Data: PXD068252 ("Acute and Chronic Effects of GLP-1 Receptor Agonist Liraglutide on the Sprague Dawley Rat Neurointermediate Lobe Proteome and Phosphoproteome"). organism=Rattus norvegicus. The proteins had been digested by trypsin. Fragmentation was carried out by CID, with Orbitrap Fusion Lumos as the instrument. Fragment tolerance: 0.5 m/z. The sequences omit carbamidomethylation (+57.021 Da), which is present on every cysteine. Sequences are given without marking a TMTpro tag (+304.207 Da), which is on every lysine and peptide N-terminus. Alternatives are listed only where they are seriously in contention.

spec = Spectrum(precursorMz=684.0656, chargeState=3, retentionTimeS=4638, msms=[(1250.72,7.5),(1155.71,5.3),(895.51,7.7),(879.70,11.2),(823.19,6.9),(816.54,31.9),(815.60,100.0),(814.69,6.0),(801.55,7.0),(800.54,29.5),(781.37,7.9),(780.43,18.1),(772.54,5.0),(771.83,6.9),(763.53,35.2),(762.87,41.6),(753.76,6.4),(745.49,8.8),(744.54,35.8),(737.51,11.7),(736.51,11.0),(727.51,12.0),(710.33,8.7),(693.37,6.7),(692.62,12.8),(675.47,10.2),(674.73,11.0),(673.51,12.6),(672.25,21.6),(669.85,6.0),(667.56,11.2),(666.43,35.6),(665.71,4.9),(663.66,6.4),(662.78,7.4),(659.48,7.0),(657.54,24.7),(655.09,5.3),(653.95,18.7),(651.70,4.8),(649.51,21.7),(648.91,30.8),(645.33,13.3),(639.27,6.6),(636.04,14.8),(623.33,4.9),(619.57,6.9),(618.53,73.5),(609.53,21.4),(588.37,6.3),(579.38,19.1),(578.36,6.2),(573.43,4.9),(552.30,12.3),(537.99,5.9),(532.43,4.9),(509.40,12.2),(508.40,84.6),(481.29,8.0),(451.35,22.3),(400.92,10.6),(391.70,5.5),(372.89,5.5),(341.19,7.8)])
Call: QVLVAPGN[+0.9840]AGTASAGK
How sure: strong
PTMs: deamidation on N8; Molecular formula: C77[13C]14H154N20[15N]4O28; Monoisotopic mass: 2049.1715 Da; Error: +1.7 ppm; Intensity explained: 60%; Backbone bonds with an ion: 8 of 15; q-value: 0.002; Precursor neutral mass: 2049.175 Da
Interpreted peaks:
ion	m/z
y1	451.35
y2	508.40
y2 13C	509.40
b9++	578.36
y3	579.38
y11-H2O++	609.53
y11++	618.53
y12++	653.95
b11++	657.54
y4	666.43
y4 13C	667.56
b4-NH3 or b13-H2O++	727.51
b13++	736.51
y5	737.51
b4	744.54
b4 13C	745.49
b14-H2O++	762.87
b15++ or y15-H2O++	800.54
b5	815.60
b5 13C	816.54
y7	895.51
b9	1155.71